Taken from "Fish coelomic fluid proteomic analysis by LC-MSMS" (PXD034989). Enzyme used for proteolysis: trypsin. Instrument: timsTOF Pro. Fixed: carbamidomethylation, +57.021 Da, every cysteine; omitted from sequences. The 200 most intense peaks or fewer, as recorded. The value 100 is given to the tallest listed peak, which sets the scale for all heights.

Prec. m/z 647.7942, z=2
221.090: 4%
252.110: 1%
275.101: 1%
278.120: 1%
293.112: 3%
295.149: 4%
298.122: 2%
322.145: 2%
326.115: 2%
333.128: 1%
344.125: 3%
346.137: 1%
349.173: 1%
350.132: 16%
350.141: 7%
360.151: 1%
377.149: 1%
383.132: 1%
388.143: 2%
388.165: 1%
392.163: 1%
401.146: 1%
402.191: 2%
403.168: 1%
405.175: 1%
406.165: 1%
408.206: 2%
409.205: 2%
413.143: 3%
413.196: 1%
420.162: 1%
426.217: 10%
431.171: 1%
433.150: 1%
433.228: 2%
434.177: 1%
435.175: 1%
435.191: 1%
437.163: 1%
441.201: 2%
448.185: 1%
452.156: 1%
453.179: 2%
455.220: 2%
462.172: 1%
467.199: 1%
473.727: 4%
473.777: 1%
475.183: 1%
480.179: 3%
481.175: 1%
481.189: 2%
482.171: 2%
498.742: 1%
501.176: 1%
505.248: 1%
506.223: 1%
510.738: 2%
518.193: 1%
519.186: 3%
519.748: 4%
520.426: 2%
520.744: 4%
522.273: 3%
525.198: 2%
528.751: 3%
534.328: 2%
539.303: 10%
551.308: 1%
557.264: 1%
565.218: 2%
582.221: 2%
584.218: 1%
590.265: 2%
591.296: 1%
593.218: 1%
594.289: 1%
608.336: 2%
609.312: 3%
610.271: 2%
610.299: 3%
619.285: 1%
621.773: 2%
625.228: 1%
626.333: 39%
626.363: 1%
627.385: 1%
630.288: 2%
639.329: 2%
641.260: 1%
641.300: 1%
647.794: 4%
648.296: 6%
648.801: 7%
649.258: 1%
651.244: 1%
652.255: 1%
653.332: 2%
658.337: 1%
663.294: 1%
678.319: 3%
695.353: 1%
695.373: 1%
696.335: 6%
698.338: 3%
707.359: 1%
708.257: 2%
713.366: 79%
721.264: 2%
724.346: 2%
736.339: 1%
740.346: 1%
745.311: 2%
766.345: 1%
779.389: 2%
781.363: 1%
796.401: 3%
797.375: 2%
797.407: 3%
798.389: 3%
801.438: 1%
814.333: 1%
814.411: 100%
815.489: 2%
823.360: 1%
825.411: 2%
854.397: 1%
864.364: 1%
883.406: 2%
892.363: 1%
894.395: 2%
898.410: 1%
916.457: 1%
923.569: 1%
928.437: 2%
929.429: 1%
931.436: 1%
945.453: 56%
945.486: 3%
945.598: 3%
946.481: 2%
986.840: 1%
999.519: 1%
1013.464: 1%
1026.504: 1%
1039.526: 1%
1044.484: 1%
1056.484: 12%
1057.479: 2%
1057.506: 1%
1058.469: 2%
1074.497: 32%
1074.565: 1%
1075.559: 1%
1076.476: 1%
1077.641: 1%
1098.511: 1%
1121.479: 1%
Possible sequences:
- GYEMTSSINHR (99%)
Molecular formula: C53H83N17O19S | Precursor mass error: -2.6 ppm | Share of listed intensity explained: 69% | Backbone bonds with an ion: 8 of 10 | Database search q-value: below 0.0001 | Neutral mass: 1293.574 Da
Explained peaks:
221.090,b2
252.110,int. NH
275.101,int. YE-H2O
293.112,int. YE
295.149,y2-NH3
322.145,a3
350.132,b3
408.206,y3-H2O
426.217,y3
453.179,a4
481.175,b4
522.273,y4-NH3
525.198,int. YEMT
528.751,y9-H2O^2
539.303,y4
582.221,b5
609.312,y5-NH3
610.271,y10-H2O^2
619.285,y10^2
626.333,y5
647.794,parent^2
648.296,parent^2 isotope
648.801,parent^2 2nd isotope
651.244,b6-H2O
695.353,y6-H2O
696.335,y6-NH3
713.366,y6
796.401,y7-H2O
797.375,y7-NH3
814.411,y7
928.437,y8-NH3
945.453,y8
1056.484,y9-H2O
1057.479,y9-H2O isotope
1074.497,y9